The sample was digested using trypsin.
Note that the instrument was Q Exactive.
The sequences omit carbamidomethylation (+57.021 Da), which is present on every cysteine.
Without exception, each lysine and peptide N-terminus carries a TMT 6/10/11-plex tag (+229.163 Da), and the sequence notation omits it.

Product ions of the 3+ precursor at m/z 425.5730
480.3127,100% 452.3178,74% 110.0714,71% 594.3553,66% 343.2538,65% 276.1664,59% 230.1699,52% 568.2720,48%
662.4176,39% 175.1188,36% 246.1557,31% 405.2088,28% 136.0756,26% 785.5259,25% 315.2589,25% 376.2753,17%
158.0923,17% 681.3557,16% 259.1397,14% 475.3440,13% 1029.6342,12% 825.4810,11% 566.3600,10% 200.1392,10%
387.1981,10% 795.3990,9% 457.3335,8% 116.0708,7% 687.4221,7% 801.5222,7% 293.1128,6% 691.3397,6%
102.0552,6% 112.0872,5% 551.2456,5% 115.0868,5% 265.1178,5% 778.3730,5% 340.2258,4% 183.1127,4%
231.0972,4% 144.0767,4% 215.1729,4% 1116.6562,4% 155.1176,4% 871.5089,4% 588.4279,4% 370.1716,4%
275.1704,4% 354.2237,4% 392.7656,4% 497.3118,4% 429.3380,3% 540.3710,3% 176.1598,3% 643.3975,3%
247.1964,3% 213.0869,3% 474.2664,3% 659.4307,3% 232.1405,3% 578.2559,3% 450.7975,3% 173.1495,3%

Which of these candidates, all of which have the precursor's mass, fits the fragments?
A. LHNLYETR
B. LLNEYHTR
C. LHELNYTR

Candidate A.

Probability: 0.99
Peak labels: y(1) at 175.1188; y(2) at 276.1664; y(3) at 405.2088; y(4) at 568.2720; y(5) at 681.3557; y(6) at 795.3990; b(1) at 343.2538; b(2) at 480.3127; b(3) at 594.3553; b(4)++ at 354.2237; y(1)-NH3 at 158.0923; y(2)-NH3 at 259.1397; y(3)-H2O at 387.1981; y(4)-NH3 at 551.2456; y(6)-NH3 at 778.3730; a(1) at 315.2589; a(2) at 452.3178; a(3) at 566.3600; internal ET-H2O at 213.0869; internal ET at 231.0972; internal YE-CO at 265.1178; internal YE at 293.1128; Imm-E at 102.0552; Imm-H at 110.0714; Imm-R-NH3 at 112.0872; Imm-Y at 136.0756; intact tag at 230.1699